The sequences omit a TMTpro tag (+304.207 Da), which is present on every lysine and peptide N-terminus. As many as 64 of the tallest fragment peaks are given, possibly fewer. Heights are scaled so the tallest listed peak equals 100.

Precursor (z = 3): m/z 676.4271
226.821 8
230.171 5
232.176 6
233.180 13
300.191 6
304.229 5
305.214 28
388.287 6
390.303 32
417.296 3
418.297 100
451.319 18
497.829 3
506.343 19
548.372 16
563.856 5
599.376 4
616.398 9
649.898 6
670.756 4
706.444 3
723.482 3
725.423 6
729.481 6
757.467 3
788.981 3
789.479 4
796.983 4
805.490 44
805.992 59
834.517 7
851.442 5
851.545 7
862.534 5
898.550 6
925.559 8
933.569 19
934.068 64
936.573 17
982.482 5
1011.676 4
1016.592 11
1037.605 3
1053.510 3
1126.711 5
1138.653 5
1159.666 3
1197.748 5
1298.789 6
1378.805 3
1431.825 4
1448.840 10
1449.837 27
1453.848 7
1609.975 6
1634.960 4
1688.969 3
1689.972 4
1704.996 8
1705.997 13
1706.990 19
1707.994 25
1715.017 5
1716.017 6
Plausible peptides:
- LPTLTADQKK [99%]
Intensity explained: 51%
Identified fragments: 451.319 y1, 1011.676 y3, 506.343 y3²⁺, 1126.711 y4, 563.856 y4²⁺, 1197.748 y5, 599.376 y5²⁺, 1298.789 y6, 649.898 y6²⁺, 706.444 y7²⁺, 1609.975 y9, 805.490 y9²⁺, 418.297 b1, 616.398 b3, 729.481 b4, 1016.592 b7, 788.981 b9²⁺, 497.829 y3-NH3²⁺, 796.983 y9-NH3²⁺, 390.303 a1, 670.756 p-NH3³⁺, 305.214 intact tag, 789.479 b9²⁺ M+1, 805.992 y9²⁺ M+1

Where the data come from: Enzymatic digestion was performed using trypsin. These spectra were measured on Orbitrap Fusion Lumos.